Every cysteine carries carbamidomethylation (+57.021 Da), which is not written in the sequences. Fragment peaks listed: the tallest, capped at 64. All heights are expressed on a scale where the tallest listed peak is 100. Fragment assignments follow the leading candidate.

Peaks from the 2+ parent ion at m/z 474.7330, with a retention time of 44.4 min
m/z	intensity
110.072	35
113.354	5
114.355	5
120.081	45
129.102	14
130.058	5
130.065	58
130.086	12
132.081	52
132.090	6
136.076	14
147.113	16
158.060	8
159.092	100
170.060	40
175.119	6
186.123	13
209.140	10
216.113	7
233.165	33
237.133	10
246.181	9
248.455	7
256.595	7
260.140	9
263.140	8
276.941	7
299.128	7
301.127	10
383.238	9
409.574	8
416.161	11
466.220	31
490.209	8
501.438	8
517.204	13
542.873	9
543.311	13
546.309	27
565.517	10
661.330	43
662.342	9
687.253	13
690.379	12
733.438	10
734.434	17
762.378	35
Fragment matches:
| m/z | ion |
|---|---|
| 147.113 | y1 |
| 246.181 | y2 |
| 383.238 | y3 |
| 546.309 | y4 |
| 661.330 | y5 |
| 762.378 | y6 |
| 129.102 | y1-18 |
| 130.086 | y1-17 |
| 260.140 | a2 |
| 466.220 | p-17^2 |
| 209.140 | internal-HV-28 |
| 237.133 | internal-HV |
| 301.127 | internal-YH |
| 517.204 | internal-TDYH |
| 110.072 | imm(H) |
| 136.076 | imm(Y) |
| 159.092 | imm(W) |
Hits:
1) WTDYHVK [firm]
PTMs: none
Chemical formula: C45H61N11O12
Theoretical neutral mass: 947.4501 Da
Share of listed intensity explained: 47%
Backbone bonds with an ion: 6 of 6
Protein's organism: Homo sapiens
Observed mass: 947.451 Da
Order not shown by the fragments: none

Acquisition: The material is from Homo sapiens. Fragmentation = HCD.